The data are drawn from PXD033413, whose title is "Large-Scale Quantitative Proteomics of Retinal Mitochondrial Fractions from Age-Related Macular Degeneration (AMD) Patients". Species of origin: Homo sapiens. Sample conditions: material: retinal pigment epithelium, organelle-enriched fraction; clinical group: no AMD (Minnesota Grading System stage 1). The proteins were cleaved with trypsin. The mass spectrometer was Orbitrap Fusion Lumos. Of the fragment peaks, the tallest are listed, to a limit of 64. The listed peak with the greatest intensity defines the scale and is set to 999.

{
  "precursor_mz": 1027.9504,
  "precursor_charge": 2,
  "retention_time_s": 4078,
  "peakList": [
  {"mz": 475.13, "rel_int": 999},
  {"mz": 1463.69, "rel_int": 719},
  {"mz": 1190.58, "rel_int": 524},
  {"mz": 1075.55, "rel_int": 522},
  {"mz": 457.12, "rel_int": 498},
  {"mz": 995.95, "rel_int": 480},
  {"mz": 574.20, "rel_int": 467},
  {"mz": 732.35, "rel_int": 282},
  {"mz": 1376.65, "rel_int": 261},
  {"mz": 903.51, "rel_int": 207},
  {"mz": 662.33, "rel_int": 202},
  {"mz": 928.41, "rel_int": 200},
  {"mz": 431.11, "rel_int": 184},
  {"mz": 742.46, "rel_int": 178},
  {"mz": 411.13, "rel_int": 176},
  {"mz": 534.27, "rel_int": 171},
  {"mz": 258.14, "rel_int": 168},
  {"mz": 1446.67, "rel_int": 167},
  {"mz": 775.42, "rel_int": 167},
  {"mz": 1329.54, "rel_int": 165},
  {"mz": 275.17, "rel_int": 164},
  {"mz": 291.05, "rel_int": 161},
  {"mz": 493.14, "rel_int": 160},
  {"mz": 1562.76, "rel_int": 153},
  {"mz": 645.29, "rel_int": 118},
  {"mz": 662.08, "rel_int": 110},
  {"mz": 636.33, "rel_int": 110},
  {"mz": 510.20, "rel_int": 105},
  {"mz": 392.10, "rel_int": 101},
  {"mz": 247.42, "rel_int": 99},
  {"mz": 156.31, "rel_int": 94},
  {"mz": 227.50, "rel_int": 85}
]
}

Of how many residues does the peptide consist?
Its length is 17 residues.

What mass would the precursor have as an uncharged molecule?
With 1.00728 as the proton mass, (m/z − 1.00728) × 2 = 2053.886 Da.

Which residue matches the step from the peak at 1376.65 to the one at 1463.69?
The step is 87.04; serine (S) has residue mass 87.03 and matches it.

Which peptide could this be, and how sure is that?
C[+39.9949]M[+15.9949]TTVSWDGDKLQC[+57.0215]VQK
Reliability: 90%

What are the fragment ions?
y2-NH3 258.14
y2 275.17
b2 291.05
b3 392.10
b4-H2O 475.13
b4 493.14
y4 534.27
b5-H2O 574.20
y5 662.33
y12^2 732.35
y6 775.42
y7 903.51
precursor-CH4SO^2 995.95
y9 1075.55
y10 1190.58
y11 1376.65
y12-NH3 1446.67
y12 1463.69
y13 1562.76

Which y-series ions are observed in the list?
y2, y4, y5, y6, y7, y9, y10, y11, y12 and y13.

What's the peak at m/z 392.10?
The signal at m/z 392.10 corresponds to b3, namely the first 3 residues (CMT), charge 1+.